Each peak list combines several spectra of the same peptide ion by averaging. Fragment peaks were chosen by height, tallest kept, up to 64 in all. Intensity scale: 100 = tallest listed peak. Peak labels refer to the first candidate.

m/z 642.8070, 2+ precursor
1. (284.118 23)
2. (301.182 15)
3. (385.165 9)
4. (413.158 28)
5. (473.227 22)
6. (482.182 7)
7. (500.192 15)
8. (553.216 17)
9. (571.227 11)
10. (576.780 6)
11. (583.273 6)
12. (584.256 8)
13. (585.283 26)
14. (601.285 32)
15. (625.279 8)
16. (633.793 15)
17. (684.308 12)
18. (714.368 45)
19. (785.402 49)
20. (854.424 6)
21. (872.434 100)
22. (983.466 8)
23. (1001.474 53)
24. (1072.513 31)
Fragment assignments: 301.18 [y3 +GPK], 473.23 [y5 +GD], 601.29 [y6 +Q], 714.37 [y7 +L], 785.40 [y8 +A], 872.43 [y9 +S], 1001.47 [y10 +E], 1072.51 [y11 +A], 585.28 [y12²⁺ +P], 284.12 [b3 +DPA], 413.16 [b4 +E], 500.19 [b5 +S], 571.23 [b6 +A], 684.31 [b7 +L], 583.27 [y6-H2O], 584.26 [y6-NH3], 854.42 [y9-H2O], 983.47 [y10-H2O], 482.18 [b5-H2O], 553.22 [b6-H2O], 385.17 [a4], 633.79 [precursor-H2O²⁺]
Sequence: DPAESALQGDGPK (prob. 99%)
Formula: C53H85N15O22
Theoretical neutral mass: 1283.5994 Da

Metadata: Sample species: Zea mays. Fragmentation was done with CID.